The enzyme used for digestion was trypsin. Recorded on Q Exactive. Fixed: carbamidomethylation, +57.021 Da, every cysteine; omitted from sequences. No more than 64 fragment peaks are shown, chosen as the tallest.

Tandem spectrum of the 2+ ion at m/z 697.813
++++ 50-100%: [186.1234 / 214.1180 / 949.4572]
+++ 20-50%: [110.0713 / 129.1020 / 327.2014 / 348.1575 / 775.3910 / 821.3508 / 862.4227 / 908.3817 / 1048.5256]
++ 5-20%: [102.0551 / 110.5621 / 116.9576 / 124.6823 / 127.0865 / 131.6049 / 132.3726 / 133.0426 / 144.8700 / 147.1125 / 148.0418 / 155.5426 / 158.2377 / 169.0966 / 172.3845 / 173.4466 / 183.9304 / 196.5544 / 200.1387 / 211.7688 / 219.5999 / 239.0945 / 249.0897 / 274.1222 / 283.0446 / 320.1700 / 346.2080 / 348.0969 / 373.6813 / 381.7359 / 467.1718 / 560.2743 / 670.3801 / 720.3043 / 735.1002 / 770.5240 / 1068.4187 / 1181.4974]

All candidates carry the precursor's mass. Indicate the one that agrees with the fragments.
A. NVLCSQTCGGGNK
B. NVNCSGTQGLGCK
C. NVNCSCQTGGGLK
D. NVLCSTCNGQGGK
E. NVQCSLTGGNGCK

The answer is D, NVLCSTCNGQGGK.

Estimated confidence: 99%
Assigned peaks:
| m/z | ion |
|---|---|
| 186.1234 | a2 |
| 214.1180 | b2 |
| 908.3817 | y9 |
| 129.1020 | y1-H2O |
| 327.2014 | b3 |
| 821.3508 | y8 |
| 133.0426 | imm C(cam) |
| 1068.4187 | y10 |
| 720.3043 | y7 |
| 147.1125 | y1 |
| 1181.4974 | y11 |
| 560.2743 | y6 |
Another precursor seems to contribute: VTM[Oxidation]VSSGGSEVGAAK [z=2] - y4 346.2080, b3 348.1575, y9 775.3910, y10 862.4227, y11 949.4572, y12 1048.5256